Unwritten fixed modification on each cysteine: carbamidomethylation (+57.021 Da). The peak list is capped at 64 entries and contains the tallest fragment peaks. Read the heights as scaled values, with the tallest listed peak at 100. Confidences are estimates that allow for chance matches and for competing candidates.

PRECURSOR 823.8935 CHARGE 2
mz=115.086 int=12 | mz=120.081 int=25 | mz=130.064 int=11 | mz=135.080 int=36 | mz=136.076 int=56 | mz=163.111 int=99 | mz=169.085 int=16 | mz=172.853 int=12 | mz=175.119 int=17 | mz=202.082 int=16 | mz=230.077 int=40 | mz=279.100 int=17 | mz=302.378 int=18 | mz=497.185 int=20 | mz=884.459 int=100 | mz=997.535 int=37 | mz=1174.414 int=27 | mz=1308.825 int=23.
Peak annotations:
884.46 → y8+
136.08 → imm Y
230.08 → b2+
997.54 → y9+
120.08 → imm F
175.12 → y1+
202.08 → a2+
Top candidate: NDDGTFIGALAYAYR - 0.90
Modified residues: none; Theoretical neutral mass: 1645.7736 Da; Matched intensity: 50%; Cleavages seen: 4 of 14; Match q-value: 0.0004; Measured neutral mass: 1645.772 Da

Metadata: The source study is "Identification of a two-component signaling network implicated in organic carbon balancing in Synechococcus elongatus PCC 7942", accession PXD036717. This sample is of Synechococcus elongatus PCC 7942 = FACHB-805 origin. Protease: trypsin. These spectra were measured on Q Exactive. These are deconvoluted peaks, so an ion of higher charge, the precursor included, can appear at its 1+ m/z.